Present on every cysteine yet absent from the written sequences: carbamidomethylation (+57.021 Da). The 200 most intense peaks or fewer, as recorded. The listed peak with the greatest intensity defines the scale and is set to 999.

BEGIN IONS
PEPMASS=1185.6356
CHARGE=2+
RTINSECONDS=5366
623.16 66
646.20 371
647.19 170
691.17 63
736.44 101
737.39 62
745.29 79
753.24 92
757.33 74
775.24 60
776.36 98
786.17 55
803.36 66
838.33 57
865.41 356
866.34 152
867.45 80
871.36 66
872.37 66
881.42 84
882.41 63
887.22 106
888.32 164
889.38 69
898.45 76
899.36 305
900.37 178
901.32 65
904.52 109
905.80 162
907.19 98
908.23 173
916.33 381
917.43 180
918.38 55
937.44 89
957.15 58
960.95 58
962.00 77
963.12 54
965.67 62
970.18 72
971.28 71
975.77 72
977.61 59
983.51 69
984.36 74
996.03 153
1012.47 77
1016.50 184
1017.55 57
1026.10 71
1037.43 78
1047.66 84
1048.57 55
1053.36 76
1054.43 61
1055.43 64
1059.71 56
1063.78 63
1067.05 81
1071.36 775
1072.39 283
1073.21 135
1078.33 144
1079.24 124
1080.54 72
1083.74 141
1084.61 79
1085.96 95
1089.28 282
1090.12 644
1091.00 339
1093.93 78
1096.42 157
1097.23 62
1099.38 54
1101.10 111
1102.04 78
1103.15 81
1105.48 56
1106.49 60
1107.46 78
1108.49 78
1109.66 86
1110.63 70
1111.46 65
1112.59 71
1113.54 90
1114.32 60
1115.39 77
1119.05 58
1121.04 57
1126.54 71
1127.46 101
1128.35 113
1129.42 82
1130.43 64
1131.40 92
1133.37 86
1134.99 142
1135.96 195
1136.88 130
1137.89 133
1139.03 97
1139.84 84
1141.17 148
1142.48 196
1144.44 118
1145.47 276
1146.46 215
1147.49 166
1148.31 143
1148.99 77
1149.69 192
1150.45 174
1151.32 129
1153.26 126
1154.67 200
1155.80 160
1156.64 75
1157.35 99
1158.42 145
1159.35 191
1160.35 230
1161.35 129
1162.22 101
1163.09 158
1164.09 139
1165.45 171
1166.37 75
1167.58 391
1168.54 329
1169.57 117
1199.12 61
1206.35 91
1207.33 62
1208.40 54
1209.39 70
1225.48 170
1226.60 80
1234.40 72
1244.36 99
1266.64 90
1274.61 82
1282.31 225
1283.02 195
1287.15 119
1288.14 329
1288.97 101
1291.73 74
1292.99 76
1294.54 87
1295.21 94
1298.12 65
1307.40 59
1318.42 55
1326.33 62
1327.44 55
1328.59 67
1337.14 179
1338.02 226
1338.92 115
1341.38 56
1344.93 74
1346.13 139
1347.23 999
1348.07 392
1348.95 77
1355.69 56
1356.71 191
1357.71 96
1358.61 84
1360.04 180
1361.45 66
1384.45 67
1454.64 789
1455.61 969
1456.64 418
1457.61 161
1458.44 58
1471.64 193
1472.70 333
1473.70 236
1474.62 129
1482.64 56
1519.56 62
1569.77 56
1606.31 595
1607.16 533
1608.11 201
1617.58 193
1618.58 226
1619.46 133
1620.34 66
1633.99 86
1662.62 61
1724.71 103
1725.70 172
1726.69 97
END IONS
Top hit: LLLGENLYPLVEQLEPEMAAK
Reliability: almost certain, 99%
Other possibilities: none
Chemical formula: C108H176N24O33S; Calculated mass: 2369.2552 Da; Cleavages seen: 8 of 20
What each peak is:
- y_13, 1454.64
- b_8, 916.33
- y_6, 646.20
- b_8-NH3, 899.36
- y_10, 1145.47
- y_14 iso1, 1618.58
- y_10 iso1, 1146.46
- y_14, 1617.58
- y_9, 1016.50
- b_8 iso1, 917.43
- b_8-NH3 iso1, 900.37
- y_6 iso1, 647.19
- b_11, 1225.48
- y_8, 888.32
- b_15, 1724.71
- b_7-NH3, 736.44
- y_11, 1244.36
- b_7, 753.24
- b_11 iso1, 1226.60
- b_10-H2O, 1108.49
- b_8-H2O, 898.45
- y_7-H2O, 757.33
- b_10, 1126.54
- y_8 iso1, 889.38
- y_8-NH3, 871.36
- b_7-NH3 iso1, 737.39
- y_7, 775.24
- y_9 iso1, 1017.55
- b_13, 1482.64

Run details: Protease for the digest: trypsin. These are CID spectra. Low-resolution MS/MS; allow 0.5 m/z on fragment masses.